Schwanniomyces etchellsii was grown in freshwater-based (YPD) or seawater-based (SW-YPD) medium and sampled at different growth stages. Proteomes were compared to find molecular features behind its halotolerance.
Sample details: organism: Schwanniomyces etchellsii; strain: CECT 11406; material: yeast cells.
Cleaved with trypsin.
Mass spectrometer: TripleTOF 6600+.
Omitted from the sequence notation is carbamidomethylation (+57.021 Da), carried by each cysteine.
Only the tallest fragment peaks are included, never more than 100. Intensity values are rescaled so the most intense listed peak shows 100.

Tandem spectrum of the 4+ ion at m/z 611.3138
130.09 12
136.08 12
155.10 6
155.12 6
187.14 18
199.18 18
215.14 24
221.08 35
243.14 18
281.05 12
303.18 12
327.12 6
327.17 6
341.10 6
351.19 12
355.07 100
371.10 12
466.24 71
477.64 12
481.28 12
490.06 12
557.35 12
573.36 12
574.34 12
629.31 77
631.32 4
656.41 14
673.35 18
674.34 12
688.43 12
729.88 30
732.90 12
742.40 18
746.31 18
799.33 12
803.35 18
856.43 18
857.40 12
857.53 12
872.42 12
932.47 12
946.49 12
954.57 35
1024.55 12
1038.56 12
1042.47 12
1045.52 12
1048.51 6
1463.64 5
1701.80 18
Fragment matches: [(303.18, "y2 +QR"), (466.24, "y3 +Y"), (629.31, "y4 +Y"), (742.40, "y5 +L"), (856.43, "y6 +N"), (803.35, "b7"), (729.88, "b13^2")]
Candidate: VPSDQEFKTIAELQNLYYQR (prob. 90%)
Modified residues: none | Monoisotopic mass: 2441.2227 Da | Explained intensity: 27% | Bond coverage: 7 of 19 | Order not fixed by the main ion series: V1-F7, K8-L13, Q19-R20